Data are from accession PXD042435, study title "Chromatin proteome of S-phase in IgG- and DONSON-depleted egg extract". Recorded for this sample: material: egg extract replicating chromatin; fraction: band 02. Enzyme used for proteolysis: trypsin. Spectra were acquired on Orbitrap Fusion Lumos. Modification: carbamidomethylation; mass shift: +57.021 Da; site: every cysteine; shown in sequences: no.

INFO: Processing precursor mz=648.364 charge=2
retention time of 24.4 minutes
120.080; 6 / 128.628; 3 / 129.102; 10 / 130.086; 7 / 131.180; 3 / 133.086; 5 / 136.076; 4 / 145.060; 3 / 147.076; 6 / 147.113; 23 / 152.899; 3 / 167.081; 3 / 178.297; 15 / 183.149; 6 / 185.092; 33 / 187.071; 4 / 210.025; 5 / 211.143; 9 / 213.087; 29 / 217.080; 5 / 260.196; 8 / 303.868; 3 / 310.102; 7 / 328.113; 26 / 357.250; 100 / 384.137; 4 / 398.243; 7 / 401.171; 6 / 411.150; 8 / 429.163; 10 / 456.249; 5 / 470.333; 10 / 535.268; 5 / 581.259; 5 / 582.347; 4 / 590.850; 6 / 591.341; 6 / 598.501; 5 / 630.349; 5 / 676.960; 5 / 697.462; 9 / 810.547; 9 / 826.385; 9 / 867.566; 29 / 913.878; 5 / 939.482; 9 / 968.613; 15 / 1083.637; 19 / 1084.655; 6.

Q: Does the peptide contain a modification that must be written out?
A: No modification to report.

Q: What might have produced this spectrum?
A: DPDTGLNLLPLK, probability 0.99

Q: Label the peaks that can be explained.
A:
129.102 y1-H2O
130.086 y1-NH3
147.113 y1
183.149 internal LP-CO
185.092 a2
211.143 internal LP
213.087 b2
217.080 internal DT
260.196 y2
310.102 b3-H2O
328.113 b3
357.250 y3
398.243 internal GLNL
411.150 b4-H2O
429.163 b4
470.333 y4
581.259 b6-H2O
590.850 y11(2+)
697.462 y6
810.547 y7
867.566 y8
939.482 b9
968.613 y9
1083.637 y10

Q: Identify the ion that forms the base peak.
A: The signal at m/z 357.250 corresponds to y3, namely the last 3 residues (PLK), charge 1+.

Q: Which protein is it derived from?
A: Plectin isoform X1 (plec.S, A0A8J1L4U2), residues 4373 to 4384 (shared; other genes: 3).

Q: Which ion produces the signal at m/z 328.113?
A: The annotation at m/z 328.113 is b3, which stands for the first 3 residues (DPD), charge 1+.

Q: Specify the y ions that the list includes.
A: y1, y2, y3, y4, y6, y7, y8, y9, y10 and y11.